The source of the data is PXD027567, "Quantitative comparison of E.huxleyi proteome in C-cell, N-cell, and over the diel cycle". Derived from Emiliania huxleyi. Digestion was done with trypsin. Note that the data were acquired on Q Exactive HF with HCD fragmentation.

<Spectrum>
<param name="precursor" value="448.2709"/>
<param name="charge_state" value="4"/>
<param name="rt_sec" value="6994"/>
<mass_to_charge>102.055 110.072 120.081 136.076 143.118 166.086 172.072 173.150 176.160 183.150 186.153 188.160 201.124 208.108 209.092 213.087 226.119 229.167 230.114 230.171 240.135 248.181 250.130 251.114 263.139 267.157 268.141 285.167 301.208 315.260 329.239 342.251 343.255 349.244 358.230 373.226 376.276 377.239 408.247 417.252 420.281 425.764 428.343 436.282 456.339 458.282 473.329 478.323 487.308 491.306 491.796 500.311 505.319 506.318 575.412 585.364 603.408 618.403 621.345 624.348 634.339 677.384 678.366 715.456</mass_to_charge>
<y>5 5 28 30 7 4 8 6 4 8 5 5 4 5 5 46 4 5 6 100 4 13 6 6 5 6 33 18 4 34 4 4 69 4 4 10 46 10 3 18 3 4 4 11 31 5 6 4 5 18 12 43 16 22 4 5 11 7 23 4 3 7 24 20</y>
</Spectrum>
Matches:
- (+229.16)-IYDGIQRPLEK(+229.16), 0.99
Formula: C76[13C]8H138N18[15N]2O22
Calculated monoisotopic mass: 1789.0504 Da
Error: +2.3 ppm
Matched intensity: 58%
Cleavages seen: 10 of 10
Residues the ladder does not order: none
Ion assignments: immonium E 102.055, immonium Y 136.076, intact tag 230.171, internal QR 285.167, a1 315.260, b1 343.255, y4²⁺ 358.230, y1 376.276, y5²⁺ 436.282, a2 478.323, y2-H2O 487.308, y6-H2O²⁺ 491.306, y6-NH3²⁺ 491.796, y6²⁺ 500.311, y2 505.319, b2 506.318, y8²⁺ 585.364, y3 618.403, b3 621.345, b4 678.366, y4 715.456